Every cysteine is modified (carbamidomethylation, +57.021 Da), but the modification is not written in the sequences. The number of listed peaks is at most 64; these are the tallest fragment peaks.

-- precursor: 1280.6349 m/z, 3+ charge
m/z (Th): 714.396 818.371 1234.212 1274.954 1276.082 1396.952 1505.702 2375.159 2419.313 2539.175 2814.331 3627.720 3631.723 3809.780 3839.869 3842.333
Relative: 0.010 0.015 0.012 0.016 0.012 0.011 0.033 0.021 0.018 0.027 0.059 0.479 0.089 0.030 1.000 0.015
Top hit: LVPQFQVDVYIYEPSGIASVETPNTLGEHFSGM[Oxidation]AK (low, 60%)
Neutral mass: 3838.883 Da
What each peak is:
ion	m/z
parent-NH3+++	1274.954
y14	1505.702
y23	2375.159
y26	2814.331
y33	3627.720
parent	3839.869

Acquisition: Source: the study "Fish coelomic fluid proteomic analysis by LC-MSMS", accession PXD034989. Digestion protease: trypsin. Instrument = timsTOF Pro.